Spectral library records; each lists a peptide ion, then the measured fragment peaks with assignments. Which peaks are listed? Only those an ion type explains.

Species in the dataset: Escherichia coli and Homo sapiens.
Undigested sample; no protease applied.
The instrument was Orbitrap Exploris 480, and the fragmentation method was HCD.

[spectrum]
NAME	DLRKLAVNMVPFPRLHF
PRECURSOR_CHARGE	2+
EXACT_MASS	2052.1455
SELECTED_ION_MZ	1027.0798
<969.568, 999> [y16 2+],
<1018.572, 474> [p-NH3 2+],
<944.544, 291> [b16 2+],
<913.510, 196> [y7],
<110.071, 121> [imm H],
<120.081, 110> [imm F],
<201.124, 89> [a2],
<385.221, 89> [b3],
<1140.654, 86> [b10],
<896.493, 72> [y7-NH3],
<819.470, 68> [b14 2+],
<961.058, 63> [y16-NH3 2+],
<303.146, 59> [y2],
<669.386, 56> [y5],
<229.118, 53> [b2],
<1257.655, 46> [y10],
<1012.571, 44> [y8],
<1427.753, 42> [y12]
ID confidence: almost certain, 99%

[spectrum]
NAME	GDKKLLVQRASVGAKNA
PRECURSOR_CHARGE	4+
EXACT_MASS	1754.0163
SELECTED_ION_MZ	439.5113
<528.321, 999> [y15 3+],
<598.858, 657> [b11 2+],
<460.252, 571> [y5],
<501.280, 529> [y10 2+],
<187.072, 525> [y2-NH3],
<550.813, 494> [y11 2+],
<676.906, 446> [b13 2+],
<492.764, 427> [y10-NH3 2+],
<204.097, 412> [y2],
<712.424, 407> [b14 2+],
<655.403, 399> [b6],
<607.346, 286> [y12 2+]
ID confidence: almost certain, 99%